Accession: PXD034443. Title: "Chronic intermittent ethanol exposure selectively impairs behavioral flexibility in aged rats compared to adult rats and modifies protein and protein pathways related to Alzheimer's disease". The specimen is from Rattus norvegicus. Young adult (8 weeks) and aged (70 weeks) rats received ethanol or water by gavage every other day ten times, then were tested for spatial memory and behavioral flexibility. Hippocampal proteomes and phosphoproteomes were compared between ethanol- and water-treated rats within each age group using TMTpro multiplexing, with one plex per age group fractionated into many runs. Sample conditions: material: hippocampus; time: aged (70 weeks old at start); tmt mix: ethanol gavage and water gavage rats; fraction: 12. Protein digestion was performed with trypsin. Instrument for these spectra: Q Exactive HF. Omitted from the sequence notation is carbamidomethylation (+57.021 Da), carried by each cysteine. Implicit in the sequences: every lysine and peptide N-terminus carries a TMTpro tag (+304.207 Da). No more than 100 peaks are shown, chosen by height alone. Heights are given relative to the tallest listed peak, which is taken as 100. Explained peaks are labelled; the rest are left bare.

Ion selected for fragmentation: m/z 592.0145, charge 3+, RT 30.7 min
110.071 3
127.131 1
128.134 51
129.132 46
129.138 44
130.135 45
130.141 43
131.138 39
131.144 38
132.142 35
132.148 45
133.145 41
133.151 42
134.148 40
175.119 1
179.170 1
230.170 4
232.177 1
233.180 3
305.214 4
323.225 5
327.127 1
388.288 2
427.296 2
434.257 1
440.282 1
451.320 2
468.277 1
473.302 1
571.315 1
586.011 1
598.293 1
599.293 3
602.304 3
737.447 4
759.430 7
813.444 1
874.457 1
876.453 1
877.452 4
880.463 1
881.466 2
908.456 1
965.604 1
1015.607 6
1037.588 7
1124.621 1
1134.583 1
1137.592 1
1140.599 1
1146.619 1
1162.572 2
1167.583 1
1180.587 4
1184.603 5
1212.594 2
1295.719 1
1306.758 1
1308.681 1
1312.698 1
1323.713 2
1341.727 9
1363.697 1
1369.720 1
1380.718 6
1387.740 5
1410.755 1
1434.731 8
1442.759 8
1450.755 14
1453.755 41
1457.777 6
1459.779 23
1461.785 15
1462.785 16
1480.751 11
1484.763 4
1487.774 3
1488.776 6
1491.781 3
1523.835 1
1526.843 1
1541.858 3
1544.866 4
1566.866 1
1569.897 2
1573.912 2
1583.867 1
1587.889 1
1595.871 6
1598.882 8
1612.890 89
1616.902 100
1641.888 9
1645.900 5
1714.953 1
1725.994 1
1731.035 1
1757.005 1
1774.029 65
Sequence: unknown
Measured neutral mass: 1773.022 Da